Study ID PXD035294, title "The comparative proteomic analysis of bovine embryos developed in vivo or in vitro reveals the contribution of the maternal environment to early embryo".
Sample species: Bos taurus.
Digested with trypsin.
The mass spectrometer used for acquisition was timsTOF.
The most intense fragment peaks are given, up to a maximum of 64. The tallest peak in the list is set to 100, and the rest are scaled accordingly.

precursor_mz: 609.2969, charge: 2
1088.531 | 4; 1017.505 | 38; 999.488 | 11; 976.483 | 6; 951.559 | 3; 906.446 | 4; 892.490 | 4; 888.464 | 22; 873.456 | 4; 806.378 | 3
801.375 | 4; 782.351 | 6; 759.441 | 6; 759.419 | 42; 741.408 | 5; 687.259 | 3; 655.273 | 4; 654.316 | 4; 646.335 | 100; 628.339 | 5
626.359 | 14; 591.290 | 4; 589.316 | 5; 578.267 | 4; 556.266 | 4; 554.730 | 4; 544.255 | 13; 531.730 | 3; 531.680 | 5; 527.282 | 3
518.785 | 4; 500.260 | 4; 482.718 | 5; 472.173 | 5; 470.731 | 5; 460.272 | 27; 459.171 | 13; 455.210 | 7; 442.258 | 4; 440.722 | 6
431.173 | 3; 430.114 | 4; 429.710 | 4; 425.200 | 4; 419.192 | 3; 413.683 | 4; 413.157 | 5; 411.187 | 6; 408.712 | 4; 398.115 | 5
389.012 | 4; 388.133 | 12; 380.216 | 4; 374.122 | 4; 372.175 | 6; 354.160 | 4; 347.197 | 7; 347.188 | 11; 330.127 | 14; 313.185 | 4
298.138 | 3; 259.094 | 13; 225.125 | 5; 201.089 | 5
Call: AEEELGELEAK
How sure: 99%
Modifications: none; Monoisotopic mass: 1216.5823 Da; Mass error: -2.5 ppm; Bond coverage: 7 of 10; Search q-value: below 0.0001; Source protein: Structural maintenance of chromosomes protein 3 (SMC3, O97594); Location: 685-695; Order taken from the database: A1-E2, E9-K11
Annotation: b2 at 201.089 | b3 at 330.127 | y3 at 347.197 | internal-EEL at 372.175 | y7++ at 380.216 | internal-EEE at 388.133 | a4 at 431.173 | y4-H2O at 442.258 | b4 at 459.171 | y4 at 460.272 | y9-H2O++ at 500.260 | y5 at 589.316 | y6-H2O at 628.339 | y6 at 646.335 | y7-H2O at 741.408 | y7 at 759.419 | y8 at 888.464 | y9-H2O at 999.488 | y9 at 1017.505